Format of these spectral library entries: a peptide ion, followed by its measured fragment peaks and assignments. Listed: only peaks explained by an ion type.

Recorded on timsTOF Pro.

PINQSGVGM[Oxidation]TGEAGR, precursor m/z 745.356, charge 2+
    [325.185,90] b3+
    [436.220,38] b4-NH3+
    [453.246,65] b4+
    [489.242,53] y5+
    [540.280,96] b5+
    [590.292,85] y6+
    [597.307,31] b6+
    [631.770,26] y13-NH3++
    [640.290,100] y13++
    [696.362,78] b7+
    [713.361,77] precursor-CH4SO++
    [736.855,86] precursor-NH3++
    [737.337,84] y7+
    [794.351,100] y8+
How sure: high

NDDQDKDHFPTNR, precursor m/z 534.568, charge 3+
    [230.076,3] b2+
    [244.134,4] y4++
    [253.091,2] internal-DH
    [272.134,2] y2-NH3+
    [317.669,3] y5++
    [345.102,3] b3+
    [386.199,4] y6++
    [390.208,8] y3+
    [443.712,4] y7++
    [458.213,2] y11+++
    [469.252,3] y4-H2O+
    [470.234,6] y4-NH3+
    [476.176,3] b8-NH3++
    [484.688,9] b8++
    [487.213,2] internal-DQDK
    [487.262,100] y4+
    [496.553,3] y12+++
    [496.888,4] y12+++ M+1
    [507.760,7] y8++
    [528.565,2] precursor-H2O+++
    [528.896,7] precursor-NH3+++
    [558.224,3] b9++
    [565.271,7] y9++
    [620.297,4] y10-H2O++
    [620.788,9] y10-NH3++
    [629.303,7] y10++
    [634.330,20] y5+
    [677.810,3] y11-H2O++
    [678.308,4] y11-NH3++
    [686.815,17] y11++
    [735.323,3] y12-H2O++
    [735.819,4] y12-NH3++
    [744.328,12] y12++
    [771.386,7] y6+
    [814.288,2] b7-NH3+
    [831.308,4] b7+
    [886.415,4] y7+
    [951.345,2] b8-NH3+
    [968.368,3] b8+
How sure: high